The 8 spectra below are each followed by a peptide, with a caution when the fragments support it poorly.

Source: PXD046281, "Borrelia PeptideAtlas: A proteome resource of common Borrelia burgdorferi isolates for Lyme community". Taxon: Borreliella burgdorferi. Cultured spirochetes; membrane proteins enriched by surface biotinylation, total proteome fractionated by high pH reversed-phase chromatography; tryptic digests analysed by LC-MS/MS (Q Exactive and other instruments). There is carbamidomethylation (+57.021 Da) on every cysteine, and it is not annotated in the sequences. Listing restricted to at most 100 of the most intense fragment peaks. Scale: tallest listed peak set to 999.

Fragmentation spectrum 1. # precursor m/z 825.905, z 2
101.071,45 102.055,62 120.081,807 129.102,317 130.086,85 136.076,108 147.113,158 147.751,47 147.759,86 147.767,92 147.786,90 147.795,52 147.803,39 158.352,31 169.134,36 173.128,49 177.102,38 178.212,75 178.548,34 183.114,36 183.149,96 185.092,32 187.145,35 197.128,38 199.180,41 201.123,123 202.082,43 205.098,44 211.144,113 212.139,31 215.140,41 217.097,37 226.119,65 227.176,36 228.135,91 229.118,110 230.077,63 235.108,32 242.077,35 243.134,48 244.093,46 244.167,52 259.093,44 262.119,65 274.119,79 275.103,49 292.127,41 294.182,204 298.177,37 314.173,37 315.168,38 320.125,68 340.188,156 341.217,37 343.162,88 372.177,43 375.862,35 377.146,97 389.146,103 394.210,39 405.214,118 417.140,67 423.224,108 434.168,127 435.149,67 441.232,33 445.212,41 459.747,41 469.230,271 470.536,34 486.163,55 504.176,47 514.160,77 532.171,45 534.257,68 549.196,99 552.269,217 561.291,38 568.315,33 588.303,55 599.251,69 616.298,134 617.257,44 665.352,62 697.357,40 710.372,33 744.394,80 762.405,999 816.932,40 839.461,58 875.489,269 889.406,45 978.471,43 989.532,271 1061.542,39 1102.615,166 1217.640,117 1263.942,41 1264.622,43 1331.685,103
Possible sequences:
* N(deam)GFNDLNLPLEEFK	99%
Theoretical neutral mass: 1649.7937 Da | Residues whose order the peaks leave open: N1-F3
Fragment annotation: 102.055 imm E, 120.081 imm F, 129.102 y1-H2O+, 130.086 y1-NH3+, 147.113 y1+, 177.102 internal GF-CO, 183.149 internal LP-CO, 201.123 internal DL-CO, 202.082 internal ND-CO, 205.098 internal GF, 211.144 internal LP, 215.140 internal LE-CO, 228.135 internal LN, 229.118 internal DL, 230.077 internal ND, 243.134 internal LE, 259.093 internal EE, 262.119 internal FN, 292.127 a3+, 294.182 y2+, 320.125 b3+, 340.188 internal PLE, 341.217 internal LNL, 343.162 internal NDL, 372.177 internal LEE, 377.146 internal FND, 405.214 y3-H2O+, 417.140 b4-NH3+, 423.224 y3+, 434.168 b4+, 469.230 internal PLEE, 532.171 b5-NH3+, 534.257 y4-H2O+, 549.196 b5+, 552.269 y4+, 616.298 internal PLEEF, 665.352 y5+, 744.394 y6-H2O+, 762.405 y6+, 875.489 y7+, 889.406 b8+, 989.532 y8+, 1102.615 y9+, 1217.640 y10+, 1331.685 y11+

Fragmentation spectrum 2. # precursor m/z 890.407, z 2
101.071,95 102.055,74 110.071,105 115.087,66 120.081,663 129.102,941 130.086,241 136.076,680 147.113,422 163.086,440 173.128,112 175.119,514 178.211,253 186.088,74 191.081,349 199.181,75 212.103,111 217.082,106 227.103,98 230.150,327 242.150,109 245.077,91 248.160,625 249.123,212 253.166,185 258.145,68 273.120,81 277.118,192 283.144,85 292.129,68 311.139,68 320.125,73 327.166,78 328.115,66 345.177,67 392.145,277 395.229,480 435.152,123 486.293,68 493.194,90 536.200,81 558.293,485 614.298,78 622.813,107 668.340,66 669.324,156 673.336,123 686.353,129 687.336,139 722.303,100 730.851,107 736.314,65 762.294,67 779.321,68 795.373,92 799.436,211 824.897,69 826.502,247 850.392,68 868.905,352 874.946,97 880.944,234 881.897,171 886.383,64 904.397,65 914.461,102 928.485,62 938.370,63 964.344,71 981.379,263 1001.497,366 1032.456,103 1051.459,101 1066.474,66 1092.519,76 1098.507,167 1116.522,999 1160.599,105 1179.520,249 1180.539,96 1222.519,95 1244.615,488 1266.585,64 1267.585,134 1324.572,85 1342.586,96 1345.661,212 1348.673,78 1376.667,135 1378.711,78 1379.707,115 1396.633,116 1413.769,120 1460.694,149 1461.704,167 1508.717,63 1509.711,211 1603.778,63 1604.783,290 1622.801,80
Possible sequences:
* (ac)-FEDTKDSDLQYFTK at M+1	90%
Theoretical neutral mass: 1777.8047 Da | Residues whose order the peaks leave open: none
Fragment annotation: 101.071 imm Q, 102.055 imm E, 120.081 imm F, 129.102 y1-H2O+, 130.086 y1-NH3+, 136.076 imm Y, 147.113 y1+, 217.082 internal DT, 230.150 y2-H2O+, 242.150 internal LQ, 245.077 internal ED, 248.160 y2+, 249.123 internal FT, 283.144 internal YF-CO, 292.129 internal QY, 311.139 internal YF, 327.166 internal DTK-H2O, 345.177 internal DTK, 395.229 y3+, 558.293 y4+, 614.298 y10-NH3++, 622.813 y10++, 668.340 y5-H2O+, 669.324 y5-NH3+, 673.336 y11++, 686.353 y5+, 730.851 y12++, 795.373 y13++, 799.436 y6+, 914.461 y7+, 1001.497 y8+, 1098.507 y9-H2O+, 1116.522 y9+, 1244.615 y10+, 1345.661 y11+, 1460.694 y12+, 1461.704 y12+ iso1

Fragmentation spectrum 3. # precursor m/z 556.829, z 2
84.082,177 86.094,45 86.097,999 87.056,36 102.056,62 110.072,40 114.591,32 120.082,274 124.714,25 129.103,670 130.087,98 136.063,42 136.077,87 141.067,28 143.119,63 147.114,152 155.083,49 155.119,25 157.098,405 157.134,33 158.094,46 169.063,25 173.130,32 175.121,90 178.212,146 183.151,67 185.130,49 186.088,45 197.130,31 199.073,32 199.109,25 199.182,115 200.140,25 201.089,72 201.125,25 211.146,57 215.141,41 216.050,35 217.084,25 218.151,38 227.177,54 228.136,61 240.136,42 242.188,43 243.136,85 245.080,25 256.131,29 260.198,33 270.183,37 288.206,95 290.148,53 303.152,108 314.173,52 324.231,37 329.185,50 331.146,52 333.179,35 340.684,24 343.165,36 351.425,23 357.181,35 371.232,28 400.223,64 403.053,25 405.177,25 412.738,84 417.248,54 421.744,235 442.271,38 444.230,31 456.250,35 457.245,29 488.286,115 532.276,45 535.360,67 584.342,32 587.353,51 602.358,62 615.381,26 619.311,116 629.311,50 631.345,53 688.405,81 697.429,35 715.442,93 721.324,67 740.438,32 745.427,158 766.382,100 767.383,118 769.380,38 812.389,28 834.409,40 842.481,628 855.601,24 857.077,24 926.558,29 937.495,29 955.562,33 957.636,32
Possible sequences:
* (ac)-ILPGTVAEIR at M+2	90%
Theoretical neutral mass: 1109.6445 Da | Residues whose order the peaks leave open: none
Fragment annotation: 86.097 imm L/I, 102.056 imm E, 158.094 y1-NH3+, 175.121 y1+, 256.131 internal PGT, 288.206 y2+, 314.173 internal AEI, 329.185 internal GTVA, 400.223 y3-NH3+, 412.738 y8-H2O++, 417.248 y3+, 421.744 y8++, 488.286 y4+, 587.353 y5+, 688.405 y6+, 745.427 y7+, 842.481 y8+, 955.562 y9+

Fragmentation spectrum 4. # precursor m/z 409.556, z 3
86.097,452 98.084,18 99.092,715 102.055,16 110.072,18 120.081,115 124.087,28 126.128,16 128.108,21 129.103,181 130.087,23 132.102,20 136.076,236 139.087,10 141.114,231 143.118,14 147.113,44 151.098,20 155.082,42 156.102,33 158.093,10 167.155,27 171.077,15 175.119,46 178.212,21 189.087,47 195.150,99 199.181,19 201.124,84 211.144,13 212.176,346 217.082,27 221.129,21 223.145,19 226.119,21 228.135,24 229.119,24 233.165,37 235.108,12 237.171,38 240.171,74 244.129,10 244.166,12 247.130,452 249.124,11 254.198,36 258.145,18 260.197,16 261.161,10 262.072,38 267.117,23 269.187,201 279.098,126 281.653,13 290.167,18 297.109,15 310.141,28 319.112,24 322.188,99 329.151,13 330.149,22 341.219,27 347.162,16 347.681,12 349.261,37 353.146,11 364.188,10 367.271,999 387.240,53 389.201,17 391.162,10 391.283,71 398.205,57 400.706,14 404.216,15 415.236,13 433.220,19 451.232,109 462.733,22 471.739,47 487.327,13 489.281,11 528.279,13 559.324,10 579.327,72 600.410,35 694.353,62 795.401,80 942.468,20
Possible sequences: unidentified

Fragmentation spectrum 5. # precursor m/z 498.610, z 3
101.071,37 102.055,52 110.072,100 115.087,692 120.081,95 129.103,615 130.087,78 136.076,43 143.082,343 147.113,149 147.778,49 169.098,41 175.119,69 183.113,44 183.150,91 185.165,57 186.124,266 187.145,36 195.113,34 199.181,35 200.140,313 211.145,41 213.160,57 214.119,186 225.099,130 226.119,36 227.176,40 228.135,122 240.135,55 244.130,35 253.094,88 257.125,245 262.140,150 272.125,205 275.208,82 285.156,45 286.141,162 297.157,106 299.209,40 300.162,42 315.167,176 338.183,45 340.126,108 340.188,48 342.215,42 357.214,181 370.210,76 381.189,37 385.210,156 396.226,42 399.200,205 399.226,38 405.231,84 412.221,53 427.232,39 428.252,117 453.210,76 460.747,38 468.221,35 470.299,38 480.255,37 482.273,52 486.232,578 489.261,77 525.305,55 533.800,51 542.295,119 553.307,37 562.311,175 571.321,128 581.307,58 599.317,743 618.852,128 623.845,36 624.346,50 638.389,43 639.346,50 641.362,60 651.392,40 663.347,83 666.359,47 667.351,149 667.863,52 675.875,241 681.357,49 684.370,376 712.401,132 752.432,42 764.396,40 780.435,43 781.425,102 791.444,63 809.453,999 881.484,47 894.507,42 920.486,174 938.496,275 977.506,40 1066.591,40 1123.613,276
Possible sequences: unidentified

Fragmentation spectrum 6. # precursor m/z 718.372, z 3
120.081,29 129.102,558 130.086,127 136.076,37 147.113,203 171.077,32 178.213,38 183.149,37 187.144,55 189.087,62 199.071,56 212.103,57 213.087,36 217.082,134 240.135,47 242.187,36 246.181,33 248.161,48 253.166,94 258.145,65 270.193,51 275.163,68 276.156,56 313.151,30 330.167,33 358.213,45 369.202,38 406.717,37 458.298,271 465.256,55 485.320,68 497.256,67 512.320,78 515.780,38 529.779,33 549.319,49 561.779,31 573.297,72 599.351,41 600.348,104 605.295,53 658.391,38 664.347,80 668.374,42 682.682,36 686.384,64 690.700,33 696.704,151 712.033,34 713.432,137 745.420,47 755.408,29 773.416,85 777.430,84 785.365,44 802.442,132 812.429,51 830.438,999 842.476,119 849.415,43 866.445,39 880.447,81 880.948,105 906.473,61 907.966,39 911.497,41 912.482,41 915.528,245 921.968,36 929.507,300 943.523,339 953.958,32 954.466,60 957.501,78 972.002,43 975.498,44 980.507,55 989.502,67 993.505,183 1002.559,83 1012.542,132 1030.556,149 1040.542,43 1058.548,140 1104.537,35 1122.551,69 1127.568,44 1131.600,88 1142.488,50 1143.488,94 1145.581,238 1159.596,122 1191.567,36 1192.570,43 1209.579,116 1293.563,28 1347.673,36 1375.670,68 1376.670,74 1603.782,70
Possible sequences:
* IRIESSSGLSESEIDRM(ox)VK at M+1	99%
Theoretical neutral mass: 2151.0841 Da | Residues whose order the peaks leave open: I1-R2, I3-E4
Fragment annotation: 129.102 y1-H2O+, 130.086 y1-NH3+, 147.113 y1+, 189.087 internal ES-CO, 199.071 internal ES-H2O, 217.082 internal ES, 240.135 internal SGL-H2O, 246.181 y2+, 253.166 b2-NH3+, 258.145 internal SGL, 270.193 b2+, 275.163 y4++, 330.167 internal IES, 406.717 b8-H2O++, 465.256 y8-CH4SO++, 485.320 y4-CH4SO+, 497.256 y8++, 512.320 b4+, 515.780 b10++, 529.779 y9-CH4SO++, 549.319 y4+, 561.779 y9++, 573.297 y10-CH4SO++, 599.351 b5+, 600.348 y5-CH4SO+, 605.295 y10++, 658.391 a6+, 664.347 y5+, 668.374 b6-H2O+, 686.384 b6+, 696.704 precursor-CH4SO+++, 712.033 precursor-H2O+++, 713.432 y6-CH4SO+, 745.420 a7+, 755.408 b7-H2O+, 773.416 b7+, 777.430 y6+, 802.442 a8+, 812.429 b8-H2O+, 830.438 b8+, 842.476 y7-CH4SO+, 880.447 b16++, 880.948 b16++ iso1, 906.473 y7+, 915.528 a9+, 929.507 y8-CH4SO+, 943.523 b9+, 953.958 b17++, 954.466 b17++ iso1, 975.498 y8-H2O+, 993.505 y8+, 1002.559 a10+, 1012.542 b10-H2O+, 1030.556 b10+, 1058.548 y9-CH4SO+, 1104.537 y9-H2O+, 1122.551 y9+, 1131.600 a11+, 1145.581 y10-CH4SO+, 1159.596 b11+, 1191.567 y10-H2O+, 1192.570 y10-H2O+ iso1, 1209.579 y10+, 1347.673 a13+, 1375.670 b13+, 1376.670 b13+ iso1, 1603.782 b15+

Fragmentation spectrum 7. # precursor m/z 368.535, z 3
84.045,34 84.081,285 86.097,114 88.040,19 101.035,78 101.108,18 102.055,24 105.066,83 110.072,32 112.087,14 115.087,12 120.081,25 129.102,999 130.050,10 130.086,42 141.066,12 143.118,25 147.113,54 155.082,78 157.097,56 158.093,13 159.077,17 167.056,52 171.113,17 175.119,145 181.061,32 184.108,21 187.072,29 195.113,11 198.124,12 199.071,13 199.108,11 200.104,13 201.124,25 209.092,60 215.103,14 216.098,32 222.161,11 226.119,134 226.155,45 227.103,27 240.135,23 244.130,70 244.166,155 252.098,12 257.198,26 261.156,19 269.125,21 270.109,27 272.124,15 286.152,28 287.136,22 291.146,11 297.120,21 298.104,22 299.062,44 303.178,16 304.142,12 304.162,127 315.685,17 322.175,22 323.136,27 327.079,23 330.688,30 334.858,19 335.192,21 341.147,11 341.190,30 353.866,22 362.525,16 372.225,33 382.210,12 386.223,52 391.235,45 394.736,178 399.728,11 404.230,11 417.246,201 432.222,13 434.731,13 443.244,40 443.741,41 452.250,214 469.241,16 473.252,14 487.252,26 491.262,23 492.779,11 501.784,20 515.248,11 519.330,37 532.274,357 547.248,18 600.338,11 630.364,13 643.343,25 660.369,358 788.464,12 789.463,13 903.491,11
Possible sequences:
* (ac)-GVDKKDIER at M+2	90%
Theoretical neutral mass: 1100.5826 Da | Residues whose order the peaks leave open: none
Fragment annotation: 84.045 imm E-H2O, 84.081 imm K-NH3, 86.097 imm L/I, 88.040 imm D, 101.108 imm K, 102.055 imm E, 112.087 imm R-NH3, 158.093 y1-NH3+, 171.113 a2+, 175.119 y1+, 199.108 b2+, 286.152 y2-H2O+, 287.136 y2-NH3+, 304.162 y2+, 322.175 y5-NH3++, 330.688 y5++, 334.858 y8+++, 335.192 y8+++ iso1, 372.225 internal DKK, 386.223 y6-NH3++, 394.736 y6++, 417.246 y3+, 443.244 y7-H2O++, 443.741 y7-NH3++, 452.250 y7++, 487.252 internal DKKD, 492.779 y8-H2O++, 501.784 y8++, 515.248 y4-NH3+, 532.274 y4+, 643.343 y5-NH3+, 660.369 y5+, 788.464 y6+, 789.463 y6+ iso1, 903.491 y7+

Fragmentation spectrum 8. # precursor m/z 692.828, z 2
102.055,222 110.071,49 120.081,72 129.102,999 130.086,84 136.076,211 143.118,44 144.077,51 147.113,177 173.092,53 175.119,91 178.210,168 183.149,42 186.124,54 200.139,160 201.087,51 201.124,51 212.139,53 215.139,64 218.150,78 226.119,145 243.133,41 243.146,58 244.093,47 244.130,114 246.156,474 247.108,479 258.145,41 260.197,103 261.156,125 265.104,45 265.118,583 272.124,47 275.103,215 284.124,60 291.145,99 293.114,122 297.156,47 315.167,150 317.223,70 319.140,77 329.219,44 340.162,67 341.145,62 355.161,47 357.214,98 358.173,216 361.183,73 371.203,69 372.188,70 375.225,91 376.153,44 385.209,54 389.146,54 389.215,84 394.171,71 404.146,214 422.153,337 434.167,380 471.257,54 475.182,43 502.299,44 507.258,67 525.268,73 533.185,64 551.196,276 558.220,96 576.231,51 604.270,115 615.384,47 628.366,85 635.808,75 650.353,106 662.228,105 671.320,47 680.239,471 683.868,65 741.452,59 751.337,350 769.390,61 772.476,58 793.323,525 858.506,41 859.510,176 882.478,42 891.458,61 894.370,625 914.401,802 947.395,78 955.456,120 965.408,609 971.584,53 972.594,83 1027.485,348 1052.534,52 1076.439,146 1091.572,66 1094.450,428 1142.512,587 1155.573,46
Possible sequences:
* (ac)-AKDIYFNEDAR at M+1	90%
Theoretical neutral mass: 1382.6466 Da | Residues whose order the peaks leave open: N7-E8
Fragment annotation: 102.055 imm E, 120.081 imm F, 136.076 imm Y, 175.119 y1+, 246.156 y2+, 357.214 internal KDI, 361.183 y3+, 604.270 y5+, 635.808 y10++, 751.337 y6+, 914.401 y7+, 1027.485 y8+, 1142.512 y9+